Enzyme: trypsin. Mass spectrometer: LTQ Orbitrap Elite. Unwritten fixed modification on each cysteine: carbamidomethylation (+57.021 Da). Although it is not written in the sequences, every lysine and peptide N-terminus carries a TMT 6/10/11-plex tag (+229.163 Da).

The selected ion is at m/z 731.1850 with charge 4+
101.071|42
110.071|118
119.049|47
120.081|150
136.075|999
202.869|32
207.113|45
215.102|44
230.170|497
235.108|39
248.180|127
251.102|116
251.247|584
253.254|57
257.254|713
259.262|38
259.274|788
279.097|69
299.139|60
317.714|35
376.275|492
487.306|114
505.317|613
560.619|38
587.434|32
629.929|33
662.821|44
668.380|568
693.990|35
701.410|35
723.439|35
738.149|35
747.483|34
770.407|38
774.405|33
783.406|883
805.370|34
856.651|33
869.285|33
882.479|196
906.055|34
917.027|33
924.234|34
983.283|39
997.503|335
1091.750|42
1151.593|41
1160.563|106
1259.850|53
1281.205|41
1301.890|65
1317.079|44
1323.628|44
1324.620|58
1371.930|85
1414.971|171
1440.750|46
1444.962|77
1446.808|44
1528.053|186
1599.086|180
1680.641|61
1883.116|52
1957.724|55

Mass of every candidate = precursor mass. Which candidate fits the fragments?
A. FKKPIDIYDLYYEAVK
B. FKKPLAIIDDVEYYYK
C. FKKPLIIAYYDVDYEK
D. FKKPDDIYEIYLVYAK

C (FKKPLIIAYYDVDYEK). Matched b and y fragment ions: 3 for A, 5 for B, 13 for C and 2 for D.

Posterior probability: 0.99
Annotated peaks: 120.08 = Imm-F, 136.08 = Imm-Y, 207.11 = int AY-CO, 215.10 = int DV, 230.17 = cleaved tag, 235.11 = int AY, 251.10 = int YD-CO, 279.10 = int YD, 376.28 = y1, 487.31 = y2-H2O, 505.32 = y2, 668.38 = y3, 783.41 = y4, 882.48 = y5, 997.50 = y6, 1091.75 = b3, 1160.56 = y7, 1301.89 = b5, 1323.63 = y8, 1324.62 = y8 13C, 1414.97 = b6, 1528.05 = b7, 1599.09 = b8